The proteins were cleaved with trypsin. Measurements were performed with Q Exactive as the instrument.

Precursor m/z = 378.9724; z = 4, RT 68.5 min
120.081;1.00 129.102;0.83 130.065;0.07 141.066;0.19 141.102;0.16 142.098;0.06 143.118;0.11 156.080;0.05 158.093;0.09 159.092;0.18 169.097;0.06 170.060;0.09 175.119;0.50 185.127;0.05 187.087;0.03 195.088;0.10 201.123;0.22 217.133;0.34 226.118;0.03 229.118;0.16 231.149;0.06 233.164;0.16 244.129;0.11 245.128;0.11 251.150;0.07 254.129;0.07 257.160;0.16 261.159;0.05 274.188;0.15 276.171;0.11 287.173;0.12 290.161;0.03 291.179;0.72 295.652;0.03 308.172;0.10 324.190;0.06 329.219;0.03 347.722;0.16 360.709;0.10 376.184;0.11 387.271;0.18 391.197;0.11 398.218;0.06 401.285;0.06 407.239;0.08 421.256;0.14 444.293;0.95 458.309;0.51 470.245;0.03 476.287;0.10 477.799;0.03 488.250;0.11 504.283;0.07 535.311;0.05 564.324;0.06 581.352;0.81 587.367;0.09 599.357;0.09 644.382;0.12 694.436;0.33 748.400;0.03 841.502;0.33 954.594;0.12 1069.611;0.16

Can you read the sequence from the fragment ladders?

Precursor (4+) at m/z 378.9724: neutral mass 1511.860 Da.

y-ion series, C-terminus onward, starting at 19.018 (water plus a proton):
y1 175.119: +156.101 = R
y2 274.188: +99.069 = V
y3 387.271: +113.083 = L/I
y4 444.293: +57.022 = G
y5 581.352: +137.059 = H
y6 694.436: +113.084 = L/I
y7 841.502: +147.066 = F
y8 954.594: +113.092 = L/I
y9 1069.611: +115.017 = D
MH+ - last y ion: 443.26 = an unresolved gap

Reading, N- to C-terminus: <443.26>DLFLHGLVR (unresolved stretches are given as masses). Leu and Ile weigh the same, so both are written L.

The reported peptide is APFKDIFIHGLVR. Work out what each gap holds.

443.26: APFK, 443.253 by calculation
Whole peptide: calculated 1511.861 Da, measured 1511.860.

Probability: 99%
Ions assigned:
175.119 y1
274.188 y2
387.271 y3
444.293 y4
581.352 y5
291.179 y5++
694.436 y6
347.722 y6++
841.502 y7
421.256 y7++
954.594 y8
477.799 y8++
1069.611 y9
535.311 y9++
599.357 y10++
169.097 b2
158.093 y1-NH3
257.160 y2-NH3
564.324 y5-NH3
141.102 a2
195.088 int HG
201.123 int DI-CO
217.133 int PF-CO
229.118 int DI
233.164 int IF-CO
244.129 int KD
245.128 int PF
251.150 int IH
261.159 int IF
276.171 int FK
308.172 int IHG
376.184 int DIF
391.197 int FKD
398.218 int FIH
407.239 int HGLV
488.250 int PFKD
504.283 int FKDI
748.400 int PFKDIF
120.081 F immonium